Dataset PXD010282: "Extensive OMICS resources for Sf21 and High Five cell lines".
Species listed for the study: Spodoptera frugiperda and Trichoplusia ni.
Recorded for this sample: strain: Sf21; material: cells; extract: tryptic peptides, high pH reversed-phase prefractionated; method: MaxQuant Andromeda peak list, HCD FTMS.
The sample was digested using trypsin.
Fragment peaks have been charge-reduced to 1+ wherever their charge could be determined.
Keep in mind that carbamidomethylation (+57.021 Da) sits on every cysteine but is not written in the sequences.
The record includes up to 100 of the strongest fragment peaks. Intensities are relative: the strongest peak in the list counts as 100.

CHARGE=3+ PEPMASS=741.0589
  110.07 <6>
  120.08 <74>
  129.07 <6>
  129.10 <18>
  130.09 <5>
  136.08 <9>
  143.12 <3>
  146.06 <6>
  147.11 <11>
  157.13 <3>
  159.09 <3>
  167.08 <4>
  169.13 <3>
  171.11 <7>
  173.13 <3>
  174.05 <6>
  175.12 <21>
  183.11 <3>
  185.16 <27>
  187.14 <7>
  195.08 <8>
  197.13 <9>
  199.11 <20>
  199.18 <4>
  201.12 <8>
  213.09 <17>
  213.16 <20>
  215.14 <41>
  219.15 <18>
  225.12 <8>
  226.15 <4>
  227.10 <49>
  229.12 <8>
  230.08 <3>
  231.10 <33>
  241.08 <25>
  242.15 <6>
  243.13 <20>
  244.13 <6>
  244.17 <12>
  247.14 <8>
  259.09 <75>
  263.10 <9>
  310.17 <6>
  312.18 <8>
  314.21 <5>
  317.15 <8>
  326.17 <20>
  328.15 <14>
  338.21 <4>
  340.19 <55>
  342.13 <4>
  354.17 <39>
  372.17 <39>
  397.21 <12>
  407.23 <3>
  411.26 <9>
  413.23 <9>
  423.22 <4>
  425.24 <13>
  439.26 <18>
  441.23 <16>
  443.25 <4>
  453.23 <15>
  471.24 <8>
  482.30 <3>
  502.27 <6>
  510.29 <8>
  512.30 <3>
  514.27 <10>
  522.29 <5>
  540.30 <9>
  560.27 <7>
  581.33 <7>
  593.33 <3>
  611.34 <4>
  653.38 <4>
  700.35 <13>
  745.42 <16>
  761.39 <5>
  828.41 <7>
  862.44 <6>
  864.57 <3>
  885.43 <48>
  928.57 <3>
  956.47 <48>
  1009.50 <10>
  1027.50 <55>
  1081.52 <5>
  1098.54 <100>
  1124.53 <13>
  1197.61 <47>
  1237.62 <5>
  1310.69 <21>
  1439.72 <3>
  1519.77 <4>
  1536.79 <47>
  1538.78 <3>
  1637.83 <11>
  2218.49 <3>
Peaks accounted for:
* 1098.54 = y10
* 259.09 = b2
* 1027.50 = y9
* 340.19 = int PEL
* 227.10 = int PE
* 885.43 = y7
* 956.47 = y8
* 1197.61 = y11
* 1536.79 = y14
* 215.14 = int IT
* 354.17 = b3-18
* 372.17 = b3
* 231.10 = a2
* 185.16 = int LV-28
* 241.08 = b2-18
* 1310.69 = y12
* 175.12 = y1
* 243.13 = int EL
* 213.16 = int LV
* 199.11 = int TP
* 439.26 = int PELV
* 441.23 = int ITPE
* 453.23 = b4-18
* 328.15 = int TPE
* 700.35 = y5
* 1637.83 = y15
* 1009.50 = y9-18
* 514.27 = y4
* 197.13 = int IT-18
* 225.12 = int EL-18
* 312.18 = y2
* 471.24 = b4
* 510.29 = int PELVA
* 171.11 = int VA
* 828.41 = y6
* 187.14 = int IT-28
* 581.33 = int PELVAA
* 110.07 = imm H
* 242.15 = int VAA
* 129.07 = int AG
* 314.21 = int VIT
* 1081.52 = y10-17
* 1519.77 = y14-17
* 443.25 = a4
* 143.12 = int VA-28
* 159.09 = imm W
Sequences that fit:
* EELVITPELVAAAGQWTTHR	99%
Share of listed intensity explained: 70% | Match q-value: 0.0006 | Protein match: Transcription elongation regulator 1 (LOC118278570, A0A9R0E6I0) | Observed mass: 2220.155 Da | Order taken from the database: P7-E8